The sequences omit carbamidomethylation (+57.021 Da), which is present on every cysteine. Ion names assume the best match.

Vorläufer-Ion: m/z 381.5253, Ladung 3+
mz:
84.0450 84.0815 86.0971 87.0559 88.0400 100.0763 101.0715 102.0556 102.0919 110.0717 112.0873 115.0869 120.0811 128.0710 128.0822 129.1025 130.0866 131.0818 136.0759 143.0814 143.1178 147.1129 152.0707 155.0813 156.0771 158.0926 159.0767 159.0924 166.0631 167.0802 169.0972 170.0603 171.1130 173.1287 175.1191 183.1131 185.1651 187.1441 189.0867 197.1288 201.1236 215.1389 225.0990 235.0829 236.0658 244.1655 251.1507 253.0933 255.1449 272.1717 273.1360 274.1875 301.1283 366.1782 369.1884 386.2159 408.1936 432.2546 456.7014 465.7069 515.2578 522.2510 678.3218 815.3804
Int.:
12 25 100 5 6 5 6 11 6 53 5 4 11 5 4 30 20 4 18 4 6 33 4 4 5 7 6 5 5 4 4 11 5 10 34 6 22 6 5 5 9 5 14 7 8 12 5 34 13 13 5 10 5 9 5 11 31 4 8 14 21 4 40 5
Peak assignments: 175.1191 [y1], 272.1717 [y2], 386.2159 [y3], 515.2578 [y4], 678.3218 [y5], 815.3804 [y6], 408.1936 [y6^2], 465.7069 [y7^2], 522.2510 [y8^2], 158.0926 [y1-NH3], 255.1449 [y2-NH3], 369.1884 [y3-NH3], 456.7014 [y7-H2O^2], 185.1651 [a2], 225.0990 [int(DH-CO)], 253.0933 [int(DH)], 273.1360 [int(HY-CO)], 301.1283 [int(HY)], 366.1782 [int(IDH)], 84.0450 [E-H2O immonium], 86.0971 [L/I immonium], 87.0559 [N immonium], 88.0400 [D immonium], 102.0556 [E immonium], 110.0717 [H immonium], 112.0873 [R-NH3 immonium], 136.0759 [Y immonium]
Top candidate: VIDHYENPR
Assignment confidence: confident
Modifications: none | Monoisotopic mass: 1141.5516 Da | Mass error: +2.1 ppm | Backbone bonds with an ion: 8 of 8 | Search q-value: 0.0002 | Source protein: NIF system FeS cluster assembly NifU N-terminal domain-containing protein (iscu-1, O45948) | Species: Caenorhabditis elegans | Observed mass: 1141.554 Da | Order not fixed by the main ion series: none

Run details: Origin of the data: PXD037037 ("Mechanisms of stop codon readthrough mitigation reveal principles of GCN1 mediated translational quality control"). Organisms in this study: Caenorhabditis elegans and Homo sapiens. The protease here was trypsin. Acquisition: HCD on Q Exactive HF.